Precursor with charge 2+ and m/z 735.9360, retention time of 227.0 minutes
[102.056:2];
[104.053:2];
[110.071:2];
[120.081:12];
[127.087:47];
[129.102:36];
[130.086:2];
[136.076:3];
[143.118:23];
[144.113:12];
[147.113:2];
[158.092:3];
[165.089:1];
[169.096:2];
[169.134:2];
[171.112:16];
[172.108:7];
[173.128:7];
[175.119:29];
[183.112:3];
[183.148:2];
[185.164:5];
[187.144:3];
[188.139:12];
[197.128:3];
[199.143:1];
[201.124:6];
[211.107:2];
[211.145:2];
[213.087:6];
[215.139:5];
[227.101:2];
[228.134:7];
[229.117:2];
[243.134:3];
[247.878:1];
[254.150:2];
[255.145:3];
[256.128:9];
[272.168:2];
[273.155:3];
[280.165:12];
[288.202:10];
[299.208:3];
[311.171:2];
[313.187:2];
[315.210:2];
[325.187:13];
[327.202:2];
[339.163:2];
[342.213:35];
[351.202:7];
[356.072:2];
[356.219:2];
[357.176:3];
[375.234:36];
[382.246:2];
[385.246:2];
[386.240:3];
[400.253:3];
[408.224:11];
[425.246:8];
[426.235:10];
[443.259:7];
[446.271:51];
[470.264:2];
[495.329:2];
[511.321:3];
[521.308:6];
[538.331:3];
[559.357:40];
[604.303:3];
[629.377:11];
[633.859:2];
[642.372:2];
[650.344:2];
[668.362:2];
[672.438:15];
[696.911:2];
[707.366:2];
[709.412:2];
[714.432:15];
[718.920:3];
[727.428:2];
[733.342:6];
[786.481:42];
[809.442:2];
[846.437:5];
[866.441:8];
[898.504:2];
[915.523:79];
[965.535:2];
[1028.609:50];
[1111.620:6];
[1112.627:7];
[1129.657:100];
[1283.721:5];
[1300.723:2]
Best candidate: (carb)-GLKTLENLLASIR
Assignment confidence: high
Elemental formula: C64H115N19O20
Error: +0.6 ppm
Backbone bonds with an ion: 11 of 12
Protein match: Coiled-coil and C2 domain-containing protein 1A (CC2D1A, Q6P1N0)
Protein's organism: Homo sapiens
Neutral mass: 1469.857 Da
Peak identities: 102.056 immonium E, 158.092 y1-NH3, 173.128 int SI-CO, 175.119 y1, 183.112 int SI-H2O, 187.144 int TL-CO, 197.128 int TL-H2O, 201.124 int SI, 215.139 int TL, 228.134 int NL, 243.134 int LE, 288.202 y2, 325.187 b3-NH3, 339.163 int LEN-H2O, 342.213 b3, 357.176 int LEN, 375.234 y3, 385.246 int LLAS, 425.246 b4-H2O, 426.235 b4-NH3, 443.259 b4, 446.271 y4, 538.331 b5-H2O, 559.357 y5, 629.377 y11++, 668.362 b6-NH3, 672.438 y6, 786.481 y7, 898.504 y8-NH3, 915.523 y8, 1028.609 y9, 1112.627 y10-NH3, 1129.657 y10

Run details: The sample was prepared from Homo sapiens. Sample details: strain: LoVo. Proteolysis was carried out with trypsin. The spectra were recorded with HCD fragmentation.